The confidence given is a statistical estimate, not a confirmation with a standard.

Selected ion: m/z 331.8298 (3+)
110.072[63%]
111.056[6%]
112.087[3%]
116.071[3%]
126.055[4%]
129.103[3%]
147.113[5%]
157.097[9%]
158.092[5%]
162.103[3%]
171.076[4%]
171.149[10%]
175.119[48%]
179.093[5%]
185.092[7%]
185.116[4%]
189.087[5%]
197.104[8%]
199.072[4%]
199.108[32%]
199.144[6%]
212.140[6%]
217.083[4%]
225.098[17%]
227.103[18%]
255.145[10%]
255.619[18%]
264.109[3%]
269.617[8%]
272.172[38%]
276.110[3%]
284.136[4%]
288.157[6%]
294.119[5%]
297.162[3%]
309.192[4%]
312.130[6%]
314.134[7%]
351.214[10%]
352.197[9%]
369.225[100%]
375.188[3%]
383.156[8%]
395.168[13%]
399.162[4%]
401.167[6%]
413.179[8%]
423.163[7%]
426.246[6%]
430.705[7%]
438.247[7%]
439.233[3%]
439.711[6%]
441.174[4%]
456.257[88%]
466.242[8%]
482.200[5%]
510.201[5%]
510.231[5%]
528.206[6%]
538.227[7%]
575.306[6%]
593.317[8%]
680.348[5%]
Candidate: PESSHSPPR
Probability correct: 0.99
Close rivals: nothing close
PTMs: none | Elemental formula: C41H64N14O15 | Monoisotopic mass: 992.4676 Da | Error: +0.0 ppm | Explained intensity: 80% | Organism: Homo sapiens | Order taken from the database: P1-E2
Assigned peaks:
110.072[63%] immonium H
111.056[6%] unknown
112.087[3%] immonium R-NH3
116.071[3%] unknown
126.055[4%] unknown
129.103[3%] unknown
147.113[5%] unknown
157.097[9%] internal SP-CO
158.092[5%] y1-NH3+
162.103[3%] unknown
171.076[4%] unknown
171.149[10%] unknown
175.119[48%] y1+
179.093[5%] unknown
185.092[7%] internal SP
185.116[4%] y3++
189.087[5%] internal ES-CO
197.104[8%] internal SH-CO
199.072[4%] internal ES-H2O
199.108[32%] a2+
199.144[6%] unknown
212.140[6%] unknown
217.083[4%] internal ES
225.098[17%] internal SH
227.103[18%] b2+
255.145[10%] y2-NH3+
255.619[18%] unknown
264.109[3%] unknown
269.617[8%] b5++
272.172[38%] y2+
276.110[3%] unknown
284.136[4%] unknown
288.157[6%] y5-H2O++
294.119[5%] internal SSH-H2O
297.162[3%] y5++
309.192[4%] unknown
312.130[6%] internal SSH
314.134[7%] b3+
351.214[10%] y3-H2O+
352.197[9%] y3-NH3+
369.225[100%] y3+
375.188[3%] y7-H2O++
383.156[8%] b4-H2O+
395.168[13%] unknown
399.162[4%] internal SSHS
401.167[6%] b4+
413.179[8%] unknown
423.163[7%] unknown
426.246[6%] unknown
430.705[7%] unknown
438.247[7%] y4-H2O+
439.233[3%] y4-NH3+
439.711[6%] y8-H2O++
441.174[4%] internal ESSH
456.257[88%] y4+
466.242[8%] unknown
482.200[5%] unknown
510.201[5%] unknown
510.231[5%] a5+
528.206[6%] unknown
538.227[7%] b5+
575.306[6%] y5-H2O+
593.317[8%] y5+
680.348[5%] y6+

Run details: The sample originates from Homo sapiens. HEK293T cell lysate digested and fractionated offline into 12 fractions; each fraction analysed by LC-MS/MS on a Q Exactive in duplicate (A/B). Sample details: strain: HEK293T; material: cells; method: Q Exactive, data-dependent MS/MS. Method used for fragmentation: HCD.